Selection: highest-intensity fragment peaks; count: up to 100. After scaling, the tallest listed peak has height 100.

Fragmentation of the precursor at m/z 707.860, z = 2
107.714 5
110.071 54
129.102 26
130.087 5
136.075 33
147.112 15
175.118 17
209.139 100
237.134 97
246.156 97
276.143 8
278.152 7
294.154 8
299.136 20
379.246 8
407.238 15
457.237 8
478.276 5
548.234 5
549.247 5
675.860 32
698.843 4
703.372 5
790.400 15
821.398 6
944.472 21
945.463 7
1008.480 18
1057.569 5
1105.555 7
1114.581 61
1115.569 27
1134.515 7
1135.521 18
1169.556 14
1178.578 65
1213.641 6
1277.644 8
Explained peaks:
m/z 175.118: y1 +R
m/z 246.156: y2 +A
m/z 703.372: y7
m/z 790.400: y8 +S
m/z 1008.480: y10 +AM(+15.99)
m/z 1178.578: y12 +GI
m/z 1277.644: y13 +V
m/z 237.134: b2 +HV
m/z 294.154: b3 +G
m/z 407.238: b4 +I
m/z 478.276: b5 +A
m/z 1169.556: b12
m/z 944.472: y10-CH4SO
m/z 1114.581: y12-CH4SO
m/z 1213.641: y13-CH4SO
m/z 276.143: b3-H2O
m/z 1105.555: b12-CH4SO
m/z 209.139: a2
m/z 379.246: a4
m/z 675.860: prec-CH4SO++
m/z 698.843: prec-H2O++
m/z 110.071: imm(H)
Leading candidate: HVGIAM(+15.99)SGLTADAR
Reliability: near certain, 99%
Molecular formula: C58H99N19O20S
Calculated monoisotopic mass: 1413.7034 Da
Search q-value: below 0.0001
Residues the ladder does not order: G8-D12

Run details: The sample was prepared from Nasonia vitripennis. The protease here was trypsin. Tandem mass spectra were obtained on Q Exactive HF.